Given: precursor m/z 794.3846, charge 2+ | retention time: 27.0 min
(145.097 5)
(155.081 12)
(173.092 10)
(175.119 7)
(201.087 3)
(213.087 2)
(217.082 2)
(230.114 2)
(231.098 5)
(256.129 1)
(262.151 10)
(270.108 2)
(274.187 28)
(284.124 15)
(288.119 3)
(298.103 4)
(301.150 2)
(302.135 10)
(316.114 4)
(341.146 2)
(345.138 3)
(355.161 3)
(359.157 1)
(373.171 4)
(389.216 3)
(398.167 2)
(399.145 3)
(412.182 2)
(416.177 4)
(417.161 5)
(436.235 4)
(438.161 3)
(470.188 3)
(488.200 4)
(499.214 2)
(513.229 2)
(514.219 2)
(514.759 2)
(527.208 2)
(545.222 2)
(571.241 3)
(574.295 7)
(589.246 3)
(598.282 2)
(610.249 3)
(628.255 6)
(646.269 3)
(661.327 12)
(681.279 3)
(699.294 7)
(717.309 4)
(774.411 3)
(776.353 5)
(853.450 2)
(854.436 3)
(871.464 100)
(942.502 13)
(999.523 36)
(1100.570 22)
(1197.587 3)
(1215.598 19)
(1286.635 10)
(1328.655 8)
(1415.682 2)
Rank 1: ATEADTGAPLSGQDVR
Estimated probability: 99%
PTMs: none; Molecular formula: C64H106N20O27; Error: +0.6 ppm; Intensity explained: 87%; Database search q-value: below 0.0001; Order not fixed by the main ion series: A1-T2, G12-Q13
Fragment ions:
| m/z | ion |
|---|---|
| 175.119 | y1 |
| 274.187 | y2 |
| 389.216 | y3 |
| 574.295 | y5 |
| 661.327 | y6 |
| 774.411 | y7 |
| 871.464 | y8 |
| 436.235 | y8++ |
| 942.502 | y9 |
| 999.523 | y10 |
| 1100.570 | y11 |
| 1215.598 | y12 |
| 1286.635 | y13 |
| 1415.682 | y14 |
| 173.092 | b2 |
| 302.135 | b3 |
| 373.171 | b4 |
| 488.200 | b5 |
| 589.246 | b6 |
| 646.269 | b7 |
| 717.309 | b8 |
| 853.450 | y8-H2O |
| 854.436 | y8-NH3 |
| 1197.587 | y12-H2O |
| 155.081 | b2-H2O |
| 284.124 | b3-H2O |
| 355.161 | b4-H2O |
| 470.188 | b5-H2O |
| 571.241 | b6-H2O |
| 628.255 | b7-H2O |
| 699.294 | b8-H2O |
| 145.097 | a2 |
| 201.087 | internal EA |
| 213.087 | internal TE-H2O |
| 217.082 | internal DT |
| 230.114 | internal TGA |
| 231.098 | internal TE |
| 270.108 | internal ADT-H2O |
| 288.119 | internal ADT |
| 298.103 | internal EAD-H2O |
| 316.114 | internal EAD |
| 345.138 | internal ADTG |
| 417.161 | internal TEAD |
| 598.282 | internal PLSGQD |

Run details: The sample was obtained from Frankia alni ACN14a. Digestion of the proteins employed trypsin. MS instrument: Q Exactive.